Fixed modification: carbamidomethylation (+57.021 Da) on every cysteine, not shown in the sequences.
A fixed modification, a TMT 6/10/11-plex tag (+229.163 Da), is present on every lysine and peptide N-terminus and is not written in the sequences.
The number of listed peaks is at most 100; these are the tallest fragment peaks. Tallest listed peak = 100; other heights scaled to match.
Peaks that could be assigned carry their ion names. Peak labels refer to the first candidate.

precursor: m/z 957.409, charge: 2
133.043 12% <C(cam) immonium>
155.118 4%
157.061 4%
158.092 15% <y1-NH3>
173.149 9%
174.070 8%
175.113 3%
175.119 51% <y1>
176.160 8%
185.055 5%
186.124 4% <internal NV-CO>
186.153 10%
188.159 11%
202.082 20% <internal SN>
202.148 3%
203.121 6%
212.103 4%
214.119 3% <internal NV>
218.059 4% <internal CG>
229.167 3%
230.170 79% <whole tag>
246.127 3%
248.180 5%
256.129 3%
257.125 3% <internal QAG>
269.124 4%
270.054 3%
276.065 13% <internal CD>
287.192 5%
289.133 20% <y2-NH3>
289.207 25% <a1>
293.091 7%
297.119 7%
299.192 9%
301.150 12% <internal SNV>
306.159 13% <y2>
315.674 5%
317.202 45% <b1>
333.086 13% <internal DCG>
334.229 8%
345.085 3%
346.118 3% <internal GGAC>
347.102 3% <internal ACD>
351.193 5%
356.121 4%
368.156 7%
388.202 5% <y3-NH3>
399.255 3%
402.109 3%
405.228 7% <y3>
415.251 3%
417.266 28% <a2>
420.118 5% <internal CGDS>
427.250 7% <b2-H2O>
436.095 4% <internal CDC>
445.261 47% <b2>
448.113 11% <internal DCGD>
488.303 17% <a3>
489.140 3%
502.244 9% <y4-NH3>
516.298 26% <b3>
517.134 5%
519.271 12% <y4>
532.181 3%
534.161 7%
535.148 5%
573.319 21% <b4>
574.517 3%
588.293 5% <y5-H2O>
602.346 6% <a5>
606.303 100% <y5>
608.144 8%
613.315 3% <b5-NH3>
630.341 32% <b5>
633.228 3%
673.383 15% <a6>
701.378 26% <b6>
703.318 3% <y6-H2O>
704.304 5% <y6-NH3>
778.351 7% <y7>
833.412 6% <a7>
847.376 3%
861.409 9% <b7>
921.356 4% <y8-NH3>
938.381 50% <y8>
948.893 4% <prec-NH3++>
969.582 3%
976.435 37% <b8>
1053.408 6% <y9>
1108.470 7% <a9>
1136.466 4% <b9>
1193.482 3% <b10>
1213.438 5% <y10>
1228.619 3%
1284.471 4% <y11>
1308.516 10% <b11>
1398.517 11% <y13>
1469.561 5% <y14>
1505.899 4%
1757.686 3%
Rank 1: SQAGGACDCGDSNVMR
Estimated probability: 99%
Modified residues: only the fixed ones
Elemental formula: C69[13C]4H121N24[15N]O29S3
Theoretical neutral mass: 1912.8029 Da
Explained intensity: 81%
Source protein: E3 ubiquitin-protein ligase (Ubr3, D4A7F0)
Protein positions: 161-176
Neutral mass: 1912.803 Da

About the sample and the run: Organism(s): Rattus norvegicus. Experimental condition: material: whole brain. Digestion of the proteins employed trypsin. Instrument and fragmentation method: Orbitrap Fusion, HCD.